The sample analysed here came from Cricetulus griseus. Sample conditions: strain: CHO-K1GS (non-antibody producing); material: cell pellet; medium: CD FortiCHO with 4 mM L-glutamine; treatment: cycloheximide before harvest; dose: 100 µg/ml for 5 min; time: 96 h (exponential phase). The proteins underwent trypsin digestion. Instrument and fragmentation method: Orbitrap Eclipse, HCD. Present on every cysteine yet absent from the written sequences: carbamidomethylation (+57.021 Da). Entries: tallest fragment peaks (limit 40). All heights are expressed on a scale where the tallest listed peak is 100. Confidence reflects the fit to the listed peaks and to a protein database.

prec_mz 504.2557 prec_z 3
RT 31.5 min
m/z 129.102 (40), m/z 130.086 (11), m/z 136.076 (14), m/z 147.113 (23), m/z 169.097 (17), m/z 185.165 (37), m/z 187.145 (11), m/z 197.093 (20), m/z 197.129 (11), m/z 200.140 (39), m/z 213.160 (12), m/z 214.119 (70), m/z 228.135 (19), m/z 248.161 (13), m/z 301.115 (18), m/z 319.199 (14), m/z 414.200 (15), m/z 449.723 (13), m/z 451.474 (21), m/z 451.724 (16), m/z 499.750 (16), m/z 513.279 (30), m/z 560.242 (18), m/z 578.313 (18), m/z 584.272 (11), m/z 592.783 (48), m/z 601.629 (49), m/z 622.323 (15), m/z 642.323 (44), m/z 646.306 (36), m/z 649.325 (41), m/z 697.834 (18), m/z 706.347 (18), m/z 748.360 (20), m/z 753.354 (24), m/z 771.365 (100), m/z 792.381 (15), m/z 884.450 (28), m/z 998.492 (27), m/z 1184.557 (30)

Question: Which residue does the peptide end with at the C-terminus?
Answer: Lysine (K)

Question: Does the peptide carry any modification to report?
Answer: No reportable modification.

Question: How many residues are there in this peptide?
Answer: It has 14 residues.

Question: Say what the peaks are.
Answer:
- y1-H2O, 129.102
- y1-NH3, 130.086
- y1, 147.113
- b2-NH3, 197.093
- int. NL-CO, 200.140
- b2, 214.119
- int. NL, 228.135
- y2, 248.161
- int. GEN, 301.115
- y3, 319.199
- int. NLGE, 414.200
- y9 2+, 499.750
- y5, 513.279
- y11-NH3 2+, 584.272
- y11 2+, 592.783
- y6, 642.323
- y12 2+, 649.325
- y13-NH3 2+, 697.834
- y13 2+, 706.347
- y7-H2O, 753.354
- y7, 771.365
- y8, 884.450
- y11, 1184.557

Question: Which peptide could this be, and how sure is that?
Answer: VNLGENIEEGHATK
Conf.: 0.99
Could also be: n/a

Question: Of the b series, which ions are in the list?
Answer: b2.